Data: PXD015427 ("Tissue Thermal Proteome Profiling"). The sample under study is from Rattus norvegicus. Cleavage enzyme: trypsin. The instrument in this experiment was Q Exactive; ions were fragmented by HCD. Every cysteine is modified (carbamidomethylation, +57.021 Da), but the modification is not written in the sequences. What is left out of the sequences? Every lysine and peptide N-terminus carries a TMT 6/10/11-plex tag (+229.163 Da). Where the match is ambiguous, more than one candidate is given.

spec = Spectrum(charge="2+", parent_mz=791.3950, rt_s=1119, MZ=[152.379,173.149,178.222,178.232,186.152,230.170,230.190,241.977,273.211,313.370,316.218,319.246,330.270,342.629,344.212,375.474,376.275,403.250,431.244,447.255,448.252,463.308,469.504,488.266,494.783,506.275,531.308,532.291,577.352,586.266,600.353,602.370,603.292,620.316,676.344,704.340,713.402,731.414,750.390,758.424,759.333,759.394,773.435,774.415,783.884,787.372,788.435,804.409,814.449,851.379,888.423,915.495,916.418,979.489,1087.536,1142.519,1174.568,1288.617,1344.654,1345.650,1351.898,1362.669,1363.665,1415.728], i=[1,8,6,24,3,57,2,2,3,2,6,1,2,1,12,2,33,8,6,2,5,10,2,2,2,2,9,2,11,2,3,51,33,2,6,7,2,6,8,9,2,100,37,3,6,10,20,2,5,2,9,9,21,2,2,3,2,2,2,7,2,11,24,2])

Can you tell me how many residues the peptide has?
Its length is 10 residues.

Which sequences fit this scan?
{"NSGDTM(ox)EPEK": "high"}

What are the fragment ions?
precursor-CH4SO++ = 759.394; tag ion = 230.170; y3 = 602.370; y1 = 376.275; b4 = 603.292; b7-CH4SO = 916.418; b1 = 344.212; b6-CH4SO = 787.372; y6-CH4SO = 915.495; a2 = 403.250; b5 = 704.340; b2 = 431.244; a1 = 316.218; a5 = 676.344; y4 = 731.414; y5-CH4SO = 814.449; b9-CH4SO = 1142.519; y4-H2O = 713.402; b4-NH3 = 586.266; b3 = 488.266; y6 = 979.489; b6 = 851.379

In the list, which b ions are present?
b1, b2, b3, b4, b5 and b6.

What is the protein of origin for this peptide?
Dynein, axonemal, assembly factor 5 (Dnaaf5, A0ABK0LDA6), residues 727 to 736.

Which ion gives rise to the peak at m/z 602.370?
Peak at m/z 602.370, assigned y3: the last 3 residues (PEK), charge 1+.